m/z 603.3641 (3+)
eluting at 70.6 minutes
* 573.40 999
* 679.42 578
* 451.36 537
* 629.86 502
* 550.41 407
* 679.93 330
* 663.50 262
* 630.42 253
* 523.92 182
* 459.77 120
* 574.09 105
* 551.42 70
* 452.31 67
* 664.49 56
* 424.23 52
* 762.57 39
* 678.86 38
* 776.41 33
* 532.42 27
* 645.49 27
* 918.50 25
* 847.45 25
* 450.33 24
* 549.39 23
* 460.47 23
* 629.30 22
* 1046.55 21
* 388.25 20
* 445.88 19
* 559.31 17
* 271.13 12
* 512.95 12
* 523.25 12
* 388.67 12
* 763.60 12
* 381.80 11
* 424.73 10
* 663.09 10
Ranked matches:
  [+304.2071]-EGEGVAAQVLVK[+304.2071]: high, 99%
PTMs: a TMTpro tag on the N-terminus and a TMTpro tag on K12 | Precursor error: +0.2 ppm | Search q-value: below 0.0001 | Observed mass: 1807.070 Da
Peak identities: b6^2 424.23, y1 451.36, y1 iso1 452.31, b7^2 459.77, b8^2 523.92, y2-H2O 532.42, y2 550.41, y2 iso1 551.42, b9^2 573.40, b10^2 629.86, y3-H2O 645.49, y3 663.50, y3 iso1 664.49, b11^2 679.42, y4 762.57, y4 iso1 763.60, b5 776.41, b6 847.45, b7 918.50, b8 1046.55

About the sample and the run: The sample was taken from Streptomyces formicae. Experimental condition: material: whole-cell biomass; medium: SFM agar; time: 5 days growth. The digesting enzyme was trypsin. Mass spectrometer Orbitrap Eclipse, fragmentation CID. Low-resolution MS/MS; allow 0.5 m/z on fragment masses.